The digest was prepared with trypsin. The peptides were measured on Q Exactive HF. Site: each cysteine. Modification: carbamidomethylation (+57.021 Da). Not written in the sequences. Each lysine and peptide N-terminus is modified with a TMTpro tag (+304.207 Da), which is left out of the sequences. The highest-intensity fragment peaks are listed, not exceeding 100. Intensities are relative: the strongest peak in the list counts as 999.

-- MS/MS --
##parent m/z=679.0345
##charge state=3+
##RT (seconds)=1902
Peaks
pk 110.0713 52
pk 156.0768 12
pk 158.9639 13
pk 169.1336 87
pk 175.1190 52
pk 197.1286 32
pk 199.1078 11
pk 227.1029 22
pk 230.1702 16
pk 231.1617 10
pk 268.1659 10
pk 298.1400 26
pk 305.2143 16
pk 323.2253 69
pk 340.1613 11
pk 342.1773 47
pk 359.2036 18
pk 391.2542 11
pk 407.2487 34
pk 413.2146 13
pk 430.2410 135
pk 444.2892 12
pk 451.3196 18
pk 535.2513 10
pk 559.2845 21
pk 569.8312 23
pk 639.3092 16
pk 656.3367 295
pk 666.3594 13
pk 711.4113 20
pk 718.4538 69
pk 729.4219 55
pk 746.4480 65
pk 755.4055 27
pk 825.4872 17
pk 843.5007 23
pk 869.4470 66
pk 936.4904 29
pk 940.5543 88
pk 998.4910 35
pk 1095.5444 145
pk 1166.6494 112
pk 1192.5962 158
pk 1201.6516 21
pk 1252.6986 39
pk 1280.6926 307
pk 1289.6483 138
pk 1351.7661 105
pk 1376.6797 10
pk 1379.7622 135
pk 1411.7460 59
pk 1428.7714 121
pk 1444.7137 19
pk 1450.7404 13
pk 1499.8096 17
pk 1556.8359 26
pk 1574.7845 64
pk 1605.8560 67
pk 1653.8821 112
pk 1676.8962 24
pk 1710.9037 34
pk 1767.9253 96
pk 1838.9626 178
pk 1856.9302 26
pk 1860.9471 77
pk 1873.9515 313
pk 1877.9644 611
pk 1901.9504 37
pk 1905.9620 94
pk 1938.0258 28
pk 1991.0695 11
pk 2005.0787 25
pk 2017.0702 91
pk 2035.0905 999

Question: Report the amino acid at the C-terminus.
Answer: R (arginine).

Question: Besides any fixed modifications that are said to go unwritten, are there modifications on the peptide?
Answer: No, none.

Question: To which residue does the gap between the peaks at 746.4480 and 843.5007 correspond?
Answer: Here the gap is 97.0527, a match for proline (P) with its residue mass of 97.0528.

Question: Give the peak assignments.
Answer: 175.12 (y1 +R) | 359.20 (y3 +PS) | 430.24 (y4 +A) | 559.28 (y5 +E) | 656.34 (y6 +P) | 755.41 (y7 +V) | 869.45 (y8 +N) | 998.49 (y9 +E) | 1095.54 (y10 +P) | 1192.60 (y11 +P) | 1289.65 (y12 +P) | 1376.68 (y13 +S) | 1574.78 (y15 +PT) | 231.16 (b1^2+ +R) | 746.45 (b4 +PTS) | 843.50 (b5 +P) | 940.55 (b6 +P) | 1166.65 (b8 +PE) | 1280.69 (b9 +N) | 1379.76 (b10 +V) | 1605.86 (b12 +PE) | 1676.90 (b13 +A) | 342.18 (y3-17) | 413.21 (y4-17) | 639.31 (y6-17) | 729.42 (b4-17) | 825.49 (b5-18) | 718.45 (a4) | 1252.70 (a9) | 1351.77 (a10) | 2035.09 (prec) | 298.14 (int PEA) | 535.25 (int PPPEN) | 305.21 (intact tag)

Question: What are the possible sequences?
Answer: RPTSPPPENVPEAPSR
Estimated confidence: high, 99%

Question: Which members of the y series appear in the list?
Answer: y1, y3, y4, y5, y6, y7, y8, y9, y10, y11, y12, y13 and y15.

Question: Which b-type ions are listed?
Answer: b1, b4, b5, b6, b8, b9, b10, b12 and b13.

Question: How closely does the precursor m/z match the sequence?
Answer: The m/z calculates to 679.0346, so the error is -0.1 ppm.

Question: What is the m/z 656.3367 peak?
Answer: m/z 656.3367, ion y6, the last 6 residues (PEAPSR), charge 1+.